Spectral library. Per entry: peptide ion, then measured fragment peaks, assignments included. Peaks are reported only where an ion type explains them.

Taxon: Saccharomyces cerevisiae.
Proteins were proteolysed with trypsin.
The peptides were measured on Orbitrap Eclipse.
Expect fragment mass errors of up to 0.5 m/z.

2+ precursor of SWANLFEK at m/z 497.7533
246.16 [16] a2
274.05 [36] b2
345.15 [4] b3
423.25 [6] y3
488.73 [11] precursor-H2O²⁺
555.30 [2] b5-NH3
572.30 [3] b5
632.37 [2] y5-H2O
650.34 [11] y5
651.42 [4] y5 iso1
702.39 [2] b6-NH3
719.45 [2] b6
721.39 [100] y6
722.39 [36] y6 iso1
831.40 [3] b7-NH3
848.42 [4] b7
849.47 [2] b7 iso1
How sure: 0.99

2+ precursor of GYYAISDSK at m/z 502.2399
193.12 [2] a2
220.95 [3] b2
234.11 [1] y2
384.16 [3] b3
392.18 [4] y7²⁺
436.22 [8] y4
492.87 [100] precursor-H2O²⁺
549.26 [4] y5
568.24 [6] b5
569.26 [2] b5 iso1
620.26 [7] y6
621.25 [3] y6 iso1
655.26 [2] b6
783.38 [8] y7
784.30 [3] y7 iso1
How sure: 0.99